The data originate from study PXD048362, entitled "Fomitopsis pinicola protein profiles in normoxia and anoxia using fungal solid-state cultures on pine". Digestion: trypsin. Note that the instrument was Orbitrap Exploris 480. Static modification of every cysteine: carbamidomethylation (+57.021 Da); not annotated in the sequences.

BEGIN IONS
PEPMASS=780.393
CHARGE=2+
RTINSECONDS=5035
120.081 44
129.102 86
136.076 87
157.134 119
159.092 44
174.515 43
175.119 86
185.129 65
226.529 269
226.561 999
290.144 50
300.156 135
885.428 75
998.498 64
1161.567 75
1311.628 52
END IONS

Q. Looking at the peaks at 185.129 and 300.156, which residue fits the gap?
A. The two peaks differ by 115.027; this matches aspartate (D), residue mass 115.027.

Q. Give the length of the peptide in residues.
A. 13 amino acid residues.

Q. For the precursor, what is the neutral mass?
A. Computed: 1558.771 Da. Method: (m/z − 1.00728) × 2.

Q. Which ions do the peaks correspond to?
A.
300.16  b3
157.13  a2
136.08  immonium Y
175.12  y1
885.43  y7
1161.57  y9
185.13  b2
998.50  y8

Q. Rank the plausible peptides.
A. AIDVYLLDYAM[+15.9949]TR [very strong]

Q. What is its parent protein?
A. ARM repeat-containing protein (DAEQUDRAFT_659680, A0A165UGH2, Daedalea quercina), residues 993 to 1005; it is shared, with other genes numbering 1.

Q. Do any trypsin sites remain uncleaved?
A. Zero.

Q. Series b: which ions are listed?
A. b2 and b3.